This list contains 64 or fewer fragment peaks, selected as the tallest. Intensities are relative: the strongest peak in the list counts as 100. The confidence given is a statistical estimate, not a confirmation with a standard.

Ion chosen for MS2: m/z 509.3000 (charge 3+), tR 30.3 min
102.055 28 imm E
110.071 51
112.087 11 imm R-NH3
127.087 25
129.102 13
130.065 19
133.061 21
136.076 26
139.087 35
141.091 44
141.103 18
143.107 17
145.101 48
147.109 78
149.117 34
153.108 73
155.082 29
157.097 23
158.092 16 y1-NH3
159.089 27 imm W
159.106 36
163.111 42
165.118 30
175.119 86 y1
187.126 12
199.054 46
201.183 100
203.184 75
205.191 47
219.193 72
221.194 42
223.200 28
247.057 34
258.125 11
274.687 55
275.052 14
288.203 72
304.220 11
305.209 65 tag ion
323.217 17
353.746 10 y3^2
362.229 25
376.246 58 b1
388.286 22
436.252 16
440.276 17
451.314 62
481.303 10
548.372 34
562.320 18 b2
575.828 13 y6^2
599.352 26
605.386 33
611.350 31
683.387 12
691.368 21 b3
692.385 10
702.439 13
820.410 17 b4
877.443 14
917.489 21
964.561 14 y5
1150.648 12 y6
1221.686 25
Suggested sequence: [iTRAQ8plex]-AWEEVK[iTRAQ8plex]R
Reliability: probable
Other contenders: none
Modifications: an iTRAQ 8-plex tag on the N-terminus and an iTRAQ 8-plex tag on K6
Elemental formula: C55[13C]14H112N18[15N]2O18
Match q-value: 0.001
Neutral mass: 1524.878 Da

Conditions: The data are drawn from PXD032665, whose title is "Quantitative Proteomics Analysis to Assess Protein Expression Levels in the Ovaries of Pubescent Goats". Material from Capra hircus was analysed. Sample details: strain: Anhui white goat; material: ovary; itraq mix: prepubertal and pubertal ovaries. The proteins had been digested by trypsin. Acquisition instrument: Q Exactive HF.